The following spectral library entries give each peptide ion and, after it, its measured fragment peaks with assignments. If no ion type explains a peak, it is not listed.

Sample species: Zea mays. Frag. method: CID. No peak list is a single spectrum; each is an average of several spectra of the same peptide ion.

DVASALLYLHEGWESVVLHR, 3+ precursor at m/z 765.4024
1040.537 [100] = y18^2
1005.019 [87] = y17^2
869.447 [63] = y14^2
813.406 [57] = y13^2 iso1
925.986 [55] = y15^2
812.903 [49] = y13^2
961.508 [45] = y16^2
426.191 [34] = b5-18
839.458 [33] = y7
710.421 [32] = y6
674.833 [31] = y11^2
557.282 [28] = b6
623.390 [26] = y5
187.106 [25] = a2
215.100 [22] = b2
524.319 [21] = y4
286.134 [21] = b3
731.377 [20] = y12^2
670.363 [18] = b7
444.200 [17] = b5
1082.564 [15] = y9
1031.534 [9] = y18-18^2
1348.658 [8] = y11
Posterior probability: 0.99

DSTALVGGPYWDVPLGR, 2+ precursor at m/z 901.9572
488.227 [100] = b5
1216.596 [95] = y11
442.270 [88] = y4
587.294 [75] = b6
375.144 [53] = b4
1159.574 [37] = y10
1102.554 [37] = y9
357.134 [33] = b4-18
1315.663 [31] = y12
644.315 [30] = b7
569.284 [29] = b6-18
701.337 [28] = b8
656.363 [26] = y6
460.233 [22] = a5
470.216 [22] = b5-18
541.337 [21] = y5
842.439 [18] = y7
714.875 [17] = y13^2
286.098 [16] = b3-18
658.333 [16] = y12^2
559.300 [15] = a6
683.327 [12] = b8-18
750.394 [10] = y14^2
626.305 [10] = b7-18
892.939 [10] = p-18^2
1361.622 [10] = b13
304.108 [8] = b3
616.322 [7] = a7
1428.750 [7] = y13
373.202 [7] = STAL internal
Posterior probability: 0.99